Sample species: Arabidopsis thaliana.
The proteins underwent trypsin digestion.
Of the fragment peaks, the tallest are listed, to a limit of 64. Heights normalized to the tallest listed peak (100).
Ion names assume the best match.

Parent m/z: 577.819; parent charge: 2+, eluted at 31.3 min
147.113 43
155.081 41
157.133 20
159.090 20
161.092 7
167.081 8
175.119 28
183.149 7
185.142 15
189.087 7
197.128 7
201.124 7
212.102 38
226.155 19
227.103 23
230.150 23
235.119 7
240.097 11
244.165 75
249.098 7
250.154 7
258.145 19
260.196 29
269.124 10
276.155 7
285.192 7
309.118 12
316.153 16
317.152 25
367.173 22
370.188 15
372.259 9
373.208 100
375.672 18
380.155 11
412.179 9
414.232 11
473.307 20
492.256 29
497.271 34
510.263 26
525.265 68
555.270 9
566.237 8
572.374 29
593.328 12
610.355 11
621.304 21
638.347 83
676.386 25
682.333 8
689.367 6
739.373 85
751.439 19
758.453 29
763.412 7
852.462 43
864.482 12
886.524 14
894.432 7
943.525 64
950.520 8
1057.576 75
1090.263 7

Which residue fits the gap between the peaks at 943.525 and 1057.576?
gap=114.051; residue=asparagine (N); residue mass=114.043

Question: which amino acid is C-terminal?
K, that is, lysine.

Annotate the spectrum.
147.113  y_1 +K
244.165  y_2 +P
372.259  y_3 +K
473.307  y_4 +T
572.374  y_5 +V
758.453  y_6 +W
943.525  y_9 +GGA
1057.576  y_10 +N
212.102  b_2 +PN
269.124  b_3 +G
682.333  b_7
226.155  y_2-H2O
309.118  b_4-NH3
380.155  b_5-NH3
566.237  b_6-NH3
159.090  immonium W

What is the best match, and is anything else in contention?
PNGGAWVTKPK
Probability correct: 99%
Close rivals: none in contention

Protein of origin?
Probable alpha,alpha-trehalose-phosphate synthase [UDP-forming] 11 (TPS11, Q9ZV48), residues 41 to 51; number of other genes with the same peptide: 3.